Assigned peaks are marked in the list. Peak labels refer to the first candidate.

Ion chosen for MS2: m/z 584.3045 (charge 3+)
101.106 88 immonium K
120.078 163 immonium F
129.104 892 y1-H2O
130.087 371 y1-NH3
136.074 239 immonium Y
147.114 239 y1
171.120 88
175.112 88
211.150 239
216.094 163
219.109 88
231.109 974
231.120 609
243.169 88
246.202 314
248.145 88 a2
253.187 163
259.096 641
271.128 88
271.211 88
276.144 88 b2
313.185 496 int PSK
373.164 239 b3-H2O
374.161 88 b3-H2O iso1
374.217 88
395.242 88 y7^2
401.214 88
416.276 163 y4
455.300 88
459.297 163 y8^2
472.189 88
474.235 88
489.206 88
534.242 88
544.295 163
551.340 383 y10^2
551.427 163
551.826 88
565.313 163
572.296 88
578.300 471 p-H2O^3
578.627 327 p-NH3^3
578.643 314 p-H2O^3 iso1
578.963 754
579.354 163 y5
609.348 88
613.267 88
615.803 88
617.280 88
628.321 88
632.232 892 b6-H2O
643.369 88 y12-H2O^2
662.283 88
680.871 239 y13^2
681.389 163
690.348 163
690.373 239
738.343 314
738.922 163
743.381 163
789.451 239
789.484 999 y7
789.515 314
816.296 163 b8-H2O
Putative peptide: QFDGSDPSKPIYVAVK
How sure: very strong, 99%
PTMs: none; Backbone bonds with an ion: 8 of 15; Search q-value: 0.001; Source protein: Cytochrome b5 heme-binding domain-containing protein (VitviT2T_004925, A0ABY9BT11); Location: 10-25; Order not shown by the fragments: Q1-F2, G4-D6, P7-S8, P10-I11, V13-V15

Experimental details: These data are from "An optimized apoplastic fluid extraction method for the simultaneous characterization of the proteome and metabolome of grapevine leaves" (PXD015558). Organism: Vitis vinifera. Digestion was done with trypsin. The data come from TripleTOF 6600.